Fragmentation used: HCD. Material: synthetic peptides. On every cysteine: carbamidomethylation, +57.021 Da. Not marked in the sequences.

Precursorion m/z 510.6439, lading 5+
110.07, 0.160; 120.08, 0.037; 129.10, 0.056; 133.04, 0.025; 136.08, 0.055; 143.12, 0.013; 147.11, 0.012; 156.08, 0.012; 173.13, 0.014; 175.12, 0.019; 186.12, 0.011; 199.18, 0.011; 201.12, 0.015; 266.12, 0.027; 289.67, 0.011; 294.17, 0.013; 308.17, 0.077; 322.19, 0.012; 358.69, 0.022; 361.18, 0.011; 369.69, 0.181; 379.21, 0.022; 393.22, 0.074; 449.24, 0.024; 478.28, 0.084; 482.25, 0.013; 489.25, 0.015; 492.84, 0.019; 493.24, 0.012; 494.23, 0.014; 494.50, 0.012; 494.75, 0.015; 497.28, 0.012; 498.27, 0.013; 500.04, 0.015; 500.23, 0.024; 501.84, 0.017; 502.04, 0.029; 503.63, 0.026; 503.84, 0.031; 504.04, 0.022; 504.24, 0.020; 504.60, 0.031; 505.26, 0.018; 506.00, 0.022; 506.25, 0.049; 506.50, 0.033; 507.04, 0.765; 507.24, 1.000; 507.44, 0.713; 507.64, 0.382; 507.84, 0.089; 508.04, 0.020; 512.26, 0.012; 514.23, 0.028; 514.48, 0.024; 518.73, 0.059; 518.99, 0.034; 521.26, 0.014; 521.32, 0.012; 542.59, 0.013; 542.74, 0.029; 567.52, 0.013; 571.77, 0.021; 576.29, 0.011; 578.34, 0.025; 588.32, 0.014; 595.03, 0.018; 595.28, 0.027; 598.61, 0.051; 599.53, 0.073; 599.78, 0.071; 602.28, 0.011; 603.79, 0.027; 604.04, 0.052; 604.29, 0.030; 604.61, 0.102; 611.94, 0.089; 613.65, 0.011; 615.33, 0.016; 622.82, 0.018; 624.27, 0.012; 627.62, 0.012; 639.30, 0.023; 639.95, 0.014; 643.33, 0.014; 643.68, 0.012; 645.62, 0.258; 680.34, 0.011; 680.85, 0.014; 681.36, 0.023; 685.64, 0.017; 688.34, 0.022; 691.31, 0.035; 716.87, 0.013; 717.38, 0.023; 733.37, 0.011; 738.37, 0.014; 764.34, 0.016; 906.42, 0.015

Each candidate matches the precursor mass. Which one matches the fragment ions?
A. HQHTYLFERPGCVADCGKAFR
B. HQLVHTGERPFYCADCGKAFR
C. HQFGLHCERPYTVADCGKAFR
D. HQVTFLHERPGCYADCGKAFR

Pick B, HQLVHTGERPFYCADCGKAFR. Ion matches (b and y): 14 for A, 24 for B, 13 for C and 13 for D.

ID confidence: 99%
Matched peaks:
ion	m/z
y1	175.12
y2	322.19
y3	393.22
y4	521.32
y5	578.34
y5^2+	289.67
y6	738.37
y6^2+	369.69
y9^2+	542.74
y10^2+	624.27
y15^3+	611.94
y16^3+	645.62
y17^3+	691.31
b2	266.12
b3	379.21
b4	478.28
b5	615.33
b5^2+	308.17
b6^2+	358.69
b12^2+	733.37
b12^3+	489.25
b13^3+	542.59
b15^2+	906.42
b15^3+	604.61
y6-NH3^2+	361.18
b9-NH3^2+	521.26
b11-NH3^2+	643.33
p-H2O^5+	507.04
p-NH3^5+	507.24
int. GK	186.12
immonium H	110.07
immonium F	120.08
immonium C(cam)	133.04
immonium Y	136.08
p-NH3^5+ M+1	507.44
p-NH3^5+ M+2	507.64
p-NH3^5+ M+3	507.84